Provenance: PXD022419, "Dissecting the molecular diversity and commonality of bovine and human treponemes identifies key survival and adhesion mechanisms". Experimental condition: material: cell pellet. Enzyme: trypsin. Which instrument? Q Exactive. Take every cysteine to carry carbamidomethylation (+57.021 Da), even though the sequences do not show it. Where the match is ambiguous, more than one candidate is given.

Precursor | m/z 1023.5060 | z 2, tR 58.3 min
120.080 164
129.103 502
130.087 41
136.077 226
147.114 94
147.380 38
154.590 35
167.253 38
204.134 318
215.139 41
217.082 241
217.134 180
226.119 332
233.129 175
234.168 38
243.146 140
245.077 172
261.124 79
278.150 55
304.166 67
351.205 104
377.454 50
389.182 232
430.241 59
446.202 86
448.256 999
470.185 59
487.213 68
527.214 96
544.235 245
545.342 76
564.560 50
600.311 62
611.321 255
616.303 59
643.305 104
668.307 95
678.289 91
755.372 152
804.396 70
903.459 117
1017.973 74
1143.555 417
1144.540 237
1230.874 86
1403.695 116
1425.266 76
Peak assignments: 120.080 (F immonium); 129.103 (y1-H2O); 130.087 (y1-NH3); 136.077 (Y immonium); 147.114 (y1); 204.134 (y2); 217.082 (a2); 233.129 (int. PY-CO); 243.146 (int. NK); 245.077 (b2); 261.124 (int. PY); 304.166 (int. GVF); 351.205 (y3); 389.182 (int. PYQ); 446.202 (int. PYQG); 448.256 (y4); 470.185 (b4-NH3); 487.213 (b4); 527.214 (b5-NH3); 544.235 (b5); 611.321 (y5); 643.305 (b6); 755.372 (y7); 903.459 (b8); 1143.555 (y10); 1403.695 (y12)
Call: DENKGVFIPYQGSYPFGK
ID confidence: 99%
Alternative assignments: -
Chemical formula: C96H136N22O28; Calculated monoisotopic mass: 2044.9894 Da; Precursor error: +3.9 ppm; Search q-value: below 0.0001; Source protein: phosphoserine phosphatase (FUT82_00625, A0A0B7GUH7); Measured neutral mass: 2044.997 Da; Residues the ladder does not order: D1-E2, N3-K4, F7-I8, P9-Q11, G12-S13